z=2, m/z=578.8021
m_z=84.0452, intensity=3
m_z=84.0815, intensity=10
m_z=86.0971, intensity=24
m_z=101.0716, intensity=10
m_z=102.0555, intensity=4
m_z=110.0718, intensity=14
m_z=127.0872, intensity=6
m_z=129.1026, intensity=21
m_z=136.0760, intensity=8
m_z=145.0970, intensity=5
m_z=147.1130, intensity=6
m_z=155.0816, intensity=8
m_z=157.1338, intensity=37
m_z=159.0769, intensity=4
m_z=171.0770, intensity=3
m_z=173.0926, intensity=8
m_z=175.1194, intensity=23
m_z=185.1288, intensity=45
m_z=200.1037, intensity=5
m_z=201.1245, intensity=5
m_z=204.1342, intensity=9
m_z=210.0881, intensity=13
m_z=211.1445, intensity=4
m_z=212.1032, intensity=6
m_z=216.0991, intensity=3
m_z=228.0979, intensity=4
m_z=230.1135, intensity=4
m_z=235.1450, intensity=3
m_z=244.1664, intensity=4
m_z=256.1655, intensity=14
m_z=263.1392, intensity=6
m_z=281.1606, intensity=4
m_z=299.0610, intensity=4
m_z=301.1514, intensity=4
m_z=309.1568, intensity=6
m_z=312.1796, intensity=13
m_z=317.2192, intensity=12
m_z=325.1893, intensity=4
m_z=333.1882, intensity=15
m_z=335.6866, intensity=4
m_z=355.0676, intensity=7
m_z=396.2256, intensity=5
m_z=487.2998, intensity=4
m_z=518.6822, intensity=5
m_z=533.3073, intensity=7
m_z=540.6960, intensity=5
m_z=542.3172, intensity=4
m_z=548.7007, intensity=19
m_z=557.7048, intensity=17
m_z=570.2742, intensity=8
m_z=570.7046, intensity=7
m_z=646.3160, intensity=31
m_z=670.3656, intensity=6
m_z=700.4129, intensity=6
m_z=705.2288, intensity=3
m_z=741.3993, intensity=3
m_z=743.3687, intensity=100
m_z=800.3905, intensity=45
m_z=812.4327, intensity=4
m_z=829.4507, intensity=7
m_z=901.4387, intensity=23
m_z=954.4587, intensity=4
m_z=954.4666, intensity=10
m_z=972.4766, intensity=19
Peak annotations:
  175.1194 y1+
  333.1882 y3+
  646.3160 y6+
  743.3687 y7+
  800.3905 y8+
  901.4387 y9+
  972.4766 y10+
  185.1288 b2+
  256.1655 b3+
  954.4666 y10-H2O+
  396.2256 b5-H2O+
  157.1338 a2+
  127.0872 internal GP-CO
  145.0970 internal AT-CO
  155.0816 internal GP
  159.0769 internal TG
  173.0926 internal AT
  212.1032 internal ATG-H2O
  230.1135 internal ATG
  86.0971 imm. L/I
Shortlist:
* ALATGPPTDASR (prob. 99%)
Mass error: +1.1 ppm
Matched intensity: 59%
Bonds covered: 7 of 11
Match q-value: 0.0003
Taxon: Sordaria macrospora
Neutral mass: 1155.590 Da

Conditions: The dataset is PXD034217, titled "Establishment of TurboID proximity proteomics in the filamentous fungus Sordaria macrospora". The sample originates from Sordaria macrospora. Protein cleavage by trypsin. Instrument = Q Exactive HF. These are deconvoluted peaks, so an ion of higher charge, the precursor included, can appear at its 1+ m/z.